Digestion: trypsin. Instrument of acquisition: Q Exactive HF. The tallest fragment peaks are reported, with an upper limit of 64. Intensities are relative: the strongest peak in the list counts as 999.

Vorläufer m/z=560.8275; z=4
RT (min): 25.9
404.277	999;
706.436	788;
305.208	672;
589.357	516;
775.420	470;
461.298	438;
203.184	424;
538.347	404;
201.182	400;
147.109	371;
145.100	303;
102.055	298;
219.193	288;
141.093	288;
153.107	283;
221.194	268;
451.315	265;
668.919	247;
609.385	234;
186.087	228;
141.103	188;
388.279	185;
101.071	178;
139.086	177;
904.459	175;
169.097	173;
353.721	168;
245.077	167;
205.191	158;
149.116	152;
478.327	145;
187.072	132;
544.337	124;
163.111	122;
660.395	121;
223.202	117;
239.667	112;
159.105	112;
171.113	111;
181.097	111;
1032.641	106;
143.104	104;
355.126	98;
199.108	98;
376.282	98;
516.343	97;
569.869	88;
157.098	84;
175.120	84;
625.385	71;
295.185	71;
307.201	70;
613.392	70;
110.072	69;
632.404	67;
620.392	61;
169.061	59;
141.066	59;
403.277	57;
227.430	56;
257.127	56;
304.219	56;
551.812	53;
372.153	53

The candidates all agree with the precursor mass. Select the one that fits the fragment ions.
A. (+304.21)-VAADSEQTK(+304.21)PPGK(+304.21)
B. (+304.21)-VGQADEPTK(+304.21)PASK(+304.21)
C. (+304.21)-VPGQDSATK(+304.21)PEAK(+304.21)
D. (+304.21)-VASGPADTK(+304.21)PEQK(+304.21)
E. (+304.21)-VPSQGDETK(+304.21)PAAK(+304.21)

B
How many b and y ions match? 2 for A, 14 for B, 2 for C, 2 for D and 2 for E.

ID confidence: confident, 99%
Interpreted peaks:
404.277 b1
706.436 y4
305.208 tag ion
589.357 b3
775.420 b5
461.298 b2
538.347 y2
102.055 imm E
451.315 y1
668.919 y7^2+
609.385 y3
101.071 imm Q
904.459 b6
353.721 y4^2+
660.395 b4
376.282 a1
569.869 y5^2+
620.392 y6^2+